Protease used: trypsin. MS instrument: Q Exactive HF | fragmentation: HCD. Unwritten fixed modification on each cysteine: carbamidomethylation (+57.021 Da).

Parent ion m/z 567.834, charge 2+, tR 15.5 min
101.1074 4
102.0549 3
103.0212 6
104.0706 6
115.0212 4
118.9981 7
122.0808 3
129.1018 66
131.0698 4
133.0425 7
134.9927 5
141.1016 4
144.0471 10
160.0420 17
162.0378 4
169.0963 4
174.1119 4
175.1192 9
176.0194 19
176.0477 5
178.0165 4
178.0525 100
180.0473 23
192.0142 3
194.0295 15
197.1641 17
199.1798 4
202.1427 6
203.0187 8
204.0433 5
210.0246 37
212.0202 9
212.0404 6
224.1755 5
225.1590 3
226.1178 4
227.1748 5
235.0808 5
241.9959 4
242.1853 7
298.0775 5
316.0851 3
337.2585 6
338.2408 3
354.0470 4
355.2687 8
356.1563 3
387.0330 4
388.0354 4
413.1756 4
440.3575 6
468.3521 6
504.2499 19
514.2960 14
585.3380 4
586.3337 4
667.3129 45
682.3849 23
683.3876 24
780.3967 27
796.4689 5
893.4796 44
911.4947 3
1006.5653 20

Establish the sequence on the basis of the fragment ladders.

The precursor, m/z 567.834 with charge state 2+, has neutral mass 1133.653 Da.

y series, C-terminal end first, starting from the mass of water plus a proton (19.018):
y1 175.1192: +156.1014 = R
y? 504.2499: +329.1307 = a stretch of undetermined residues
y? 667.3129: +163.0630 = Y
y? 780.3967: +113.0838 = L/I
y? 893.4796: +113.0829 = L/I
y? 1006.5653: +113.0857 = L/I
Interval from the last y ion to the full peptide (MH+): 128.10 = K

In the b series, reading runs from the N-terminus and begins at a proton (1.007):
b2 242.1853: +241.1780 = a mass that would fit K + L/I
b3 355.2687: +113.0834 = L/I
b4 468.3521: +113.0834 = L/I

Partial sequence: KLLLY(329.1307 Da)R. Mass does not tell L from I, so L stands for either.

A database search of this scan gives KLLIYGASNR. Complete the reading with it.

- GASN: calculated 329.134, observed 329.1307
Its calculated mass is 1133.656 Da, and the precursor gives 1133.653.

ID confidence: near certain
Identified fragments: 175.12: y1 +R, 504.25: y5, 667.31: y6 +Y, 780.40: y7 +I, 893.48: y8 +L, 1006.57: y9 +L, 242.19: b2 +KL, 355.27: b3 +L, 468.35: b4 +I, 224.18: b2-H2O, 225.16: b2-NH3, 337.26: b3-H2O, 338.24: b3-NH3, 101.11: a1, 440.36: a4